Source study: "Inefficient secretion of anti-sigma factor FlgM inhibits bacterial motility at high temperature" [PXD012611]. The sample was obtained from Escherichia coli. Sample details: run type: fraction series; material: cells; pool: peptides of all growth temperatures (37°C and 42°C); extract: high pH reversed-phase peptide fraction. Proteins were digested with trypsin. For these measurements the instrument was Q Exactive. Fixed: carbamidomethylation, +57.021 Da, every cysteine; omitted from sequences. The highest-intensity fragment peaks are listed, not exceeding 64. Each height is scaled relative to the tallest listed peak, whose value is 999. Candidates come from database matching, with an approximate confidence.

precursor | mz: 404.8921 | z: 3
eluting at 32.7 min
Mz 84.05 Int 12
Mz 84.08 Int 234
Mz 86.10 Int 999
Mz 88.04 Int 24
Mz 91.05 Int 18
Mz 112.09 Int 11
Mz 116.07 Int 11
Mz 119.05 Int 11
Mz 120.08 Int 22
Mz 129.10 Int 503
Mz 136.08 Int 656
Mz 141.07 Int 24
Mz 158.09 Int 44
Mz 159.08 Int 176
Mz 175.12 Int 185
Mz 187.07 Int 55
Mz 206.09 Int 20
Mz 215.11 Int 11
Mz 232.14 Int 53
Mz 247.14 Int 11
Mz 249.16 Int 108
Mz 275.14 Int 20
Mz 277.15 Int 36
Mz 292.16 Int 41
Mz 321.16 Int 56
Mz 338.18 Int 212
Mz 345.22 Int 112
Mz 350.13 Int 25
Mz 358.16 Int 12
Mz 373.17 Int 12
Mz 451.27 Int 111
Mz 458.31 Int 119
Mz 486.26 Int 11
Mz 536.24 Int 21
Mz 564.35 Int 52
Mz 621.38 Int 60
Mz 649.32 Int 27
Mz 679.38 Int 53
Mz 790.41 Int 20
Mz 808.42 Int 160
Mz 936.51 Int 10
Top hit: LYKEDLIYR
Estimated probability: 99%
Modifications: none
Calculated monoisotopic mass: 1211.6550 Da
Precursor error: -0.5 ppm
Share of listed intensity explained: 71%
Cleavages seen: 7 of 8
Source protein: Valine--tRNA ligase (valS, Q8XCB3)
Taxon: Escherichia coli
Neutral mass: 1211.654 Da
Residues the ladder does not order: L1-Y2
Marked peaks: {"175.12": "y1", "338.18": "y2", "451.27": "y3", "564.35": "y4", "679.38": "y5", "808.42": "y6", "936.51": "y7", "277.15": "b2", "649.32": "b5", "158.09": "y1-NH3", "321.16": "y2-NH3", "790.41": "y6-H2O", "249.16": "a2", "292.16": "YK internal", "358.16": "EDL internal", "373.17": "KED internal", "486.26": "KEDL internal", "536.24": "YKED internal", "84.05": "E-H2O immonium", "84.08": "K-NH3 immonium", "86.10": "L/I immonium", "88.04": "D immonium", "112.09": "R-NH3 immonium", "136.08": "Y immonium"}